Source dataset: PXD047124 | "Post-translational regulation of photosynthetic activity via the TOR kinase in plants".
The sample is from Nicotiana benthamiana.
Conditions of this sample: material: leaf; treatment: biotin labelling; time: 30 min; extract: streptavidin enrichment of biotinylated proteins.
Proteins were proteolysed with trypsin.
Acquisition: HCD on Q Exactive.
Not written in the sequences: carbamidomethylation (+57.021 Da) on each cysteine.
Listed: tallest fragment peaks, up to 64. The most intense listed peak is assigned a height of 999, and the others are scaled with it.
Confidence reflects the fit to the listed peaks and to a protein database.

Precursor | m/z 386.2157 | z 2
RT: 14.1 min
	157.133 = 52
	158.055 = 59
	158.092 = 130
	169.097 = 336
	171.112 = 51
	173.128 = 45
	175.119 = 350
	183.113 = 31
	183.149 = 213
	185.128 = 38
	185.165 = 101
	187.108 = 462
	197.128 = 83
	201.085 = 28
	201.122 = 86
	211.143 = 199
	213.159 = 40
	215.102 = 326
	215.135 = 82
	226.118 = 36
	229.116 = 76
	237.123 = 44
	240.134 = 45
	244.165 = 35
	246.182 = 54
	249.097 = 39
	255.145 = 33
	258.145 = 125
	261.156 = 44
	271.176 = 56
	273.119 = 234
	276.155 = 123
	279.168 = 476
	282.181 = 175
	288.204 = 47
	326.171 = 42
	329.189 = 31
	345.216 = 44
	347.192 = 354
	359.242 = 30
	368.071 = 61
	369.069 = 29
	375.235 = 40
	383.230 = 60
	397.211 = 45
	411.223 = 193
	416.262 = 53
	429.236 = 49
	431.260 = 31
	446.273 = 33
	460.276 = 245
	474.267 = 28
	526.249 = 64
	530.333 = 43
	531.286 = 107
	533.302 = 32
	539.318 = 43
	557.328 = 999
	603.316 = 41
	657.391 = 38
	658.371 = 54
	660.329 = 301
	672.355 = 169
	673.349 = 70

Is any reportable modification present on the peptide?
No, there is none to report.

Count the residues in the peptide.
7 amino acid residues.

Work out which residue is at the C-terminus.
K, lysine.

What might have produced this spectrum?
VDPLAEK (0.99)

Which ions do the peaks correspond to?
157.133: LA-CO internal | 183.149: PL-CO internal | 185.128: LA internal | 187.108: a2 | 201.085: AE internal | 211.143: PL internal | 215.102: b2 | 258.145: y2-H2O | 276.155: y2 | 279.168: y5^2+ | 282.181: PLA internal | 326.171: DPL internal | 347.192: y3 | 397.211: DPLA internal | 411.223: PLAE internal | 460.276: y4 | 539.318: y5-H2O | 557.328: y5 | 672.355: y6

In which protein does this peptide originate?
Reticulon-like protein (LOC104215373, A0A1U7VEX6, Nicotiana sylvestris), residues 230 to 236; the same sequence is also encoded elsewhere (other genes: 4).

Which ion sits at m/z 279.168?
The peak at m/z 279.168 is y5^2+: the last 5 residues (PLAEK), charge 2+.

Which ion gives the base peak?
The identity of the m/z 557.328 peak is y5: the last 5 residues (PLAEK), charge 1+.